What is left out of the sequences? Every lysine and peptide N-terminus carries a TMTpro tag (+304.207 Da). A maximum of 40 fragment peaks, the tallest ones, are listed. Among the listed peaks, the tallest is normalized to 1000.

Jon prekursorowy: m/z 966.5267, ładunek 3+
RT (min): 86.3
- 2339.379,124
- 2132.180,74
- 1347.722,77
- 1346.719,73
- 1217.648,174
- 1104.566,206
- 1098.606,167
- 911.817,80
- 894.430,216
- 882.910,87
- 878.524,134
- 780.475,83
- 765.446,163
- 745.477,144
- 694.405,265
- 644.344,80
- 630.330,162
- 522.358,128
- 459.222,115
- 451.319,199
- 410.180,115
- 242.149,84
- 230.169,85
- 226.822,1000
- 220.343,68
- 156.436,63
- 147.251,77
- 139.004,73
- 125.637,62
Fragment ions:
694.405 y4
894.430 b5
1104.566 b7
451.319 y1
1217.648 b8
1098.606 y8
765.446 y5
878.524 y6
522.358 y2
242.149 int. LAG
Peptide: MQENSPLLQLQNVGYLAGDAK
Match confidence: 0.90
Modifications: only the fixed ones | Calculated mass: 2896.5614 Da | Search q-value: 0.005 | Measured neutral mass: 2896.558 Da

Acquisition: Proteolytic enzyme: trypsin. Source instrument: Orbitrap Fusion Lumos.